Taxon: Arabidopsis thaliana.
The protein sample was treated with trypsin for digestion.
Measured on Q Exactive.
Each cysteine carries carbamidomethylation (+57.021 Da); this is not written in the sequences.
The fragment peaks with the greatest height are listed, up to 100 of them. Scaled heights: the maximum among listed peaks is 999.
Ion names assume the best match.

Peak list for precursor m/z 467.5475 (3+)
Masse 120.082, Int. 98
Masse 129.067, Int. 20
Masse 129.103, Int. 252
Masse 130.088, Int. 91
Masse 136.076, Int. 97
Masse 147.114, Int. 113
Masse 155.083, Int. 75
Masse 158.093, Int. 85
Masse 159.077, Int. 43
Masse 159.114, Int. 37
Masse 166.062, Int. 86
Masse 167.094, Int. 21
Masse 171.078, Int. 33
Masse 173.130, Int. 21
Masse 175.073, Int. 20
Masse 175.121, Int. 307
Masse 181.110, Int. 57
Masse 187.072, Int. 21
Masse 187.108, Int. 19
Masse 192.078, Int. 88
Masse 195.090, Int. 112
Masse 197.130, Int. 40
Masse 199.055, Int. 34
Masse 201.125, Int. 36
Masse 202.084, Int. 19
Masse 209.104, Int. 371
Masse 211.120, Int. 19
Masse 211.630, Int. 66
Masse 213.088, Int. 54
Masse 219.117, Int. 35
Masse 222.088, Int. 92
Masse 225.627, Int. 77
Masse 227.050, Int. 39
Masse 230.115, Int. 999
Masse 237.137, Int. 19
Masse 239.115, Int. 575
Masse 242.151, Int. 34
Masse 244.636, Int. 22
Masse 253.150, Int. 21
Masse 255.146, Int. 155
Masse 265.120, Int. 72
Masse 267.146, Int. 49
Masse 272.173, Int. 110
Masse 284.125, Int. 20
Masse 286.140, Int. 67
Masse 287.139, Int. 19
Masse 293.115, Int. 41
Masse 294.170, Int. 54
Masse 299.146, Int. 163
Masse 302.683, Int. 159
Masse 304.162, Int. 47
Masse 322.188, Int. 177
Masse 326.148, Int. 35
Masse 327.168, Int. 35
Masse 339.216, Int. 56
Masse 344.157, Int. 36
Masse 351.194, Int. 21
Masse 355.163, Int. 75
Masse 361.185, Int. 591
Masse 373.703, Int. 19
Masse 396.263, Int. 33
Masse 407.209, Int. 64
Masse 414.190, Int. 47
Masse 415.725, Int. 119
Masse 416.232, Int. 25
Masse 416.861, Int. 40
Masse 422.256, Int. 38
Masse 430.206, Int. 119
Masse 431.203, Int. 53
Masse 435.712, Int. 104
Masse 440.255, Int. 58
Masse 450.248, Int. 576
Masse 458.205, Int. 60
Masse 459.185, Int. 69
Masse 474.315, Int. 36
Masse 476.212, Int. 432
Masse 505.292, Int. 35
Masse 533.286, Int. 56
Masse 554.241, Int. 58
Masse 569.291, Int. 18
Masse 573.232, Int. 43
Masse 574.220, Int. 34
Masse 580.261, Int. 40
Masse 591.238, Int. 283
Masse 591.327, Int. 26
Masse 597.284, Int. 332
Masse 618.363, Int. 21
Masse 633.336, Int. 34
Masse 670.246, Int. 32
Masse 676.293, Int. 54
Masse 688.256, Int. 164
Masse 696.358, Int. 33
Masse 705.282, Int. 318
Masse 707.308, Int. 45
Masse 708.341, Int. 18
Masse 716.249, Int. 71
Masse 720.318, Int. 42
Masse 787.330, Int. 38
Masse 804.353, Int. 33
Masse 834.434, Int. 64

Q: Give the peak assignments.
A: y3+ = 361.185, b4+ = 450.248, y4+ = 476.212, b2+ = 209.104, b5+ = 597.284, y6+ = 705.282, y1+ = 175.121, y5+ = 591.238, b3+ = 322.188, y6-NH3+ = 688.256, b5++ = 299.146, y1-NH3+ = 158.093, b4++ = 225.627, y4-NH3+ = 459.185, y4-H2O+ = 458.205, a2+ = 181.110, b5-CH4SO+ = 533.286, y2+ = 304.162, GE-CO internal = 159.077, y5-H2O+ = 573.232, b5-NH3+ = 580.261, a4+ = 422.256, y7-NH3+ = 787.330, y3-NH3+ = 344.157, IQ internal = 242.151, b6+ = 696.358, y7+ = 804.353, GE internal = 187.072, y2-NH3+ = 287.139, a5+ = 569.291

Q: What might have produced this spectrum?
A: AHIQM[Oxidation]VNDN[Deamidated]GER, probability 0.99

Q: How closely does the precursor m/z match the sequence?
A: The calculated m/z comes out at 467.5456, for an error of +4.0 ppm.

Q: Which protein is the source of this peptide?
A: 12S seed storage protein CRB (CRB, P15456), residues 348 to 359.